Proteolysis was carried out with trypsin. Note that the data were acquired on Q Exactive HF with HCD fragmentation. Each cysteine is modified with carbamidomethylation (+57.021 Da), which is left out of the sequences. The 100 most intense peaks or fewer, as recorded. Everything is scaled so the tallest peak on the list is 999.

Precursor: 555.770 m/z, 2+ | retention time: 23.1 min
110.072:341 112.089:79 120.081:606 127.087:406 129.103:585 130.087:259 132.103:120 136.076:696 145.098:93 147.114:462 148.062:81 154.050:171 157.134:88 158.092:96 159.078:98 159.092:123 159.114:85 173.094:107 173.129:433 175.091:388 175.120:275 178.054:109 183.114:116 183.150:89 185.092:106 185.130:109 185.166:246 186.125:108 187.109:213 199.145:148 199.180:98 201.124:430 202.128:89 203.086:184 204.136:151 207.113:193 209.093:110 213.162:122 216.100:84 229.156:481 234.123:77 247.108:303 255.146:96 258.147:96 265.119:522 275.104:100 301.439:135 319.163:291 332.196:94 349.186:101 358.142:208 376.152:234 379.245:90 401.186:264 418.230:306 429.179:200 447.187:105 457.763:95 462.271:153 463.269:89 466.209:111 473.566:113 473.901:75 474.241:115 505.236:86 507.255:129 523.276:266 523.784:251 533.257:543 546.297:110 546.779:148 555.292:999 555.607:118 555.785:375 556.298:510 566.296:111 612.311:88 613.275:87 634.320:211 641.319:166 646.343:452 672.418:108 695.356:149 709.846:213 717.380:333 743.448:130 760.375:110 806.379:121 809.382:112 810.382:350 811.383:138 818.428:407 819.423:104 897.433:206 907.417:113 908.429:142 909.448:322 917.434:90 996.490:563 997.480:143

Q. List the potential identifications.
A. EYTAIDVGDK, 99%

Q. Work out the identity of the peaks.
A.
129.10 y1-H2O
130.09 y1-NH3
136.08 imm Y
147.11 y1
265.12 a2
275.10 b2-H2O
319.16 y3
376.15 b3-H2O
418.23 y4
447.19 b4-H2O
533.26 y5
646.34 y6
717.38 y7
818.43 y8